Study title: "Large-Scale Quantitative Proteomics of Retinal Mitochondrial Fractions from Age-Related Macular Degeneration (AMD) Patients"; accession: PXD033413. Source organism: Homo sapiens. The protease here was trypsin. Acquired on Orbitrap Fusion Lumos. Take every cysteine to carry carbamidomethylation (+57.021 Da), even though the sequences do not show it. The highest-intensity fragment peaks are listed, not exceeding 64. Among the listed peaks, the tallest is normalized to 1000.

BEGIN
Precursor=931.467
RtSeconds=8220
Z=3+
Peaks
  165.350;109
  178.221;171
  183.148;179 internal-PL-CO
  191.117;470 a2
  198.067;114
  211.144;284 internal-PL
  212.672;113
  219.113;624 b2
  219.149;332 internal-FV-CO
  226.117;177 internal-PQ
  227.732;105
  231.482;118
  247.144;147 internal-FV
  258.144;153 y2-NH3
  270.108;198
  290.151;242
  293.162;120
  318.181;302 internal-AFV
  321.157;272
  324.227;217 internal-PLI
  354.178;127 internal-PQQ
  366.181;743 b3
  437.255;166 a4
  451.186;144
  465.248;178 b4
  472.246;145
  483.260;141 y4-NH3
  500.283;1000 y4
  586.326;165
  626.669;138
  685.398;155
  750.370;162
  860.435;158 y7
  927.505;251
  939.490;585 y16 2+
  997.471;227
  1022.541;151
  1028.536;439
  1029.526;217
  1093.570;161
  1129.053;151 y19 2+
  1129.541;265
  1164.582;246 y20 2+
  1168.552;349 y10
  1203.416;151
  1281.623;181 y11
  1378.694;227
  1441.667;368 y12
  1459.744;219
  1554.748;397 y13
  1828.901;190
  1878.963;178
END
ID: FAFVASEYPLILCLGNHCSLPQQK (confidence 99%)
Calculated mass: 2791.3826 Da
Backbone bonds with an ion: 11 of 23
Source protein: Inactive phospholipase C-like protein 1 (PLCL1, Q15111)
Position in protein: 478-501
Neutral mass: 2791.379 Da